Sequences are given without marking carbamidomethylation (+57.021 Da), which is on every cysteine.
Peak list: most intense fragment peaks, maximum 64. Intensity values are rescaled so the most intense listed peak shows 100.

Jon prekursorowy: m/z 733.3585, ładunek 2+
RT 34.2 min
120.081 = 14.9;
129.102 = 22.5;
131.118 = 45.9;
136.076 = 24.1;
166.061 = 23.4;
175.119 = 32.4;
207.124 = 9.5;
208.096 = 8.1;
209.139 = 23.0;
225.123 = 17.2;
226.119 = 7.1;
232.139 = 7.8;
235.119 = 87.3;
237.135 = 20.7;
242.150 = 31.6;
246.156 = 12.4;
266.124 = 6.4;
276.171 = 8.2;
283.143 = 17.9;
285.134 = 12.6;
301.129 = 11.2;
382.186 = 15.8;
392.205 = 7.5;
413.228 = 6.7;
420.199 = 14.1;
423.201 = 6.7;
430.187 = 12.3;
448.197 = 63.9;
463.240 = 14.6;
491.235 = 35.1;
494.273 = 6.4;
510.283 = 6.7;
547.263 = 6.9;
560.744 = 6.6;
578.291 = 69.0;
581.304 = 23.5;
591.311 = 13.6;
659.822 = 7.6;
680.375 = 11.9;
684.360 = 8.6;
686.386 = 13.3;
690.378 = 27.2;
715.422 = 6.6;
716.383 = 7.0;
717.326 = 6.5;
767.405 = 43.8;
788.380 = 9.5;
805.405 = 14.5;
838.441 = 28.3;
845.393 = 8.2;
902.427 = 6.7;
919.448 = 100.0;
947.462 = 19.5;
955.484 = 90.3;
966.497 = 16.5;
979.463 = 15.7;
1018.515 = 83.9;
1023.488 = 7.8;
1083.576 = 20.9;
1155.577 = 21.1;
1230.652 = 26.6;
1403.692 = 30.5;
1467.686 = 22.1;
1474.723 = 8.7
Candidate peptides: {"FYHVNDVSEISR": "99%"}
PTMs: none | Precursor error: +1.8 ppm | Neutral mass: 1464.702 Da | Order taken from the database: S8-S11
Ion assignments: immonium F = 120.081, immonium Y = 136.076, y_1 = 175.119, a_2 = 283.143, a_3 = 420.199, b_3-H2O = 430.187, b_3 = 448.197, b_4 = 547.263, y_10^2+ = 578.291, y_5 = 591.311, y_11^2+ = 659.822, y_6 = 690.378, y_7-NH3 = 788.380, y_7 = 805.405, y_8-NH3 = 902.427, y_8 = 919.448, y_9 = 1018.515, y_10 = 1155.577

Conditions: Sample details: organism: Metallosphaera javensis and Candidatus Micrarchaeota ARM-1; material: whole cells; treatment: co-culture with symbiont ARM-1. For digestion, trypsin was used. MS2 spectra: HCD, acquired on Orbitrap Exploris 480.